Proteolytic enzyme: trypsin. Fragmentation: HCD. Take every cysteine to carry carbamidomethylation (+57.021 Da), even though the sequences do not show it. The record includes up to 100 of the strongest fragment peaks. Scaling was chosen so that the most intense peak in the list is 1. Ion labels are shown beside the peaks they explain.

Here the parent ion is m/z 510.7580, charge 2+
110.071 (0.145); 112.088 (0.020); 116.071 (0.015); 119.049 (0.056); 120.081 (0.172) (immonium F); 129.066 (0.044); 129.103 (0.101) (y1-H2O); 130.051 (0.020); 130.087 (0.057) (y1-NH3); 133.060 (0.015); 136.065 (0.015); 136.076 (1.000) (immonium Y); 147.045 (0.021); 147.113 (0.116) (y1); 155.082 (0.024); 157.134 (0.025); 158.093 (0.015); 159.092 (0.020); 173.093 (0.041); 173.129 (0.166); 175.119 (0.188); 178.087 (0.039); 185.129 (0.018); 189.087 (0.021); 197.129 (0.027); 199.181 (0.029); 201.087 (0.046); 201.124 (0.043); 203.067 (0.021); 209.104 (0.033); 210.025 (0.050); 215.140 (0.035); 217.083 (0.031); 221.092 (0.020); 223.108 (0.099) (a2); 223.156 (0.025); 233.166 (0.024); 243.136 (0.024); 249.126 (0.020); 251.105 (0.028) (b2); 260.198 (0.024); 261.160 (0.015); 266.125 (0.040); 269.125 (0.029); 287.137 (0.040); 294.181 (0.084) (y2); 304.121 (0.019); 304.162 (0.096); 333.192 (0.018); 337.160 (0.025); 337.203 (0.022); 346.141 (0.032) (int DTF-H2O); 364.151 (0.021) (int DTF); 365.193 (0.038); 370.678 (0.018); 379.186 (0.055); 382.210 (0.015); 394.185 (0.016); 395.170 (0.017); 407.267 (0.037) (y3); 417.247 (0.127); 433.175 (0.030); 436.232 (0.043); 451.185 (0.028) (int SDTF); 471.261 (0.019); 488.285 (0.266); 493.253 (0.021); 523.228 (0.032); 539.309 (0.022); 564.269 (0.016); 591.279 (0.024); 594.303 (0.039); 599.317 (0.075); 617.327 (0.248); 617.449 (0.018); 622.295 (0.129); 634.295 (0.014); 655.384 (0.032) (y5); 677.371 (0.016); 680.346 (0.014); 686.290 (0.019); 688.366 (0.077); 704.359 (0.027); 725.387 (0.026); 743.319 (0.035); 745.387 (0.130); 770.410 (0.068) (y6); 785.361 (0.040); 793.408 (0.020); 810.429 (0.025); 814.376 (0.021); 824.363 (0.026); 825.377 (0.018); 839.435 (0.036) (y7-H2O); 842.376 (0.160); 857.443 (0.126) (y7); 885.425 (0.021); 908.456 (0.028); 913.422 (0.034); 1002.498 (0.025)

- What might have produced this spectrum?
  YSDTFIFK
Match probability: 0.99

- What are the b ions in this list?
  b2.